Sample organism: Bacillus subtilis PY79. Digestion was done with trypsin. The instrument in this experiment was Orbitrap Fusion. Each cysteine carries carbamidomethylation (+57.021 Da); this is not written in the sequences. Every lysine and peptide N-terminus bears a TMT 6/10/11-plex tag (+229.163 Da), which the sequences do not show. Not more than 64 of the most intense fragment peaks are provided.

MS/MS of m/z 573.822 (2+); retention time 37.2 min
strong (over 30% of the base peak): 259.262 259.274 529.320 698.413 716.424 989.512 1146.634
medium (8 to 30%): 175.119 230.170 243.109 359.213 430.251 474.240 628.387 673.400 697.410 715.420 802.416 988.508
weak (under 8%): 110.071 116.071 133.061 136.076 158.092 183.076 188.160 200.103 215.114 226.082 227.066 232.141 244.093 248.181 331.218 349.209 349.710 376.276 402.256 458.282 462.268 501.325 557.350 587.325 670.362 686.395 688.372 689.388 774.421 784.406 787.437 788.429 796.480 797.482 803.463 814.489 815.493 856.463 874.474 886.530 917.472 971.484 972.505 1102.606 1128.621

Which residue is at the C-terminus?
Arginine, symbol R.

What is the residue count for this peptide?
Residue count: 8.

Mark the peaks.
158.092 = y1-17, 175.119 = y1, 215.114 = y2-17, 230.170 = tag ion, 232.141 = y2, 331.218 = a1, 359.213 = b1, 474.240 = b2, 587.325 = b3, 670.362 = b4-18, 673.400 = y6, 688.372 = b4, 774.421 = a5, 784.406 = b5-18, 788.429 = y7, 802.416 = b5, 1146.634 = prec

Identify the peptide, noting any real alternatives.
EDITNIGR (confidence 99%)

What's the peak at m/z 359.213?
You are looking at b1 at m/z 359.213, which corresponds to the first residue (E), charge 1+.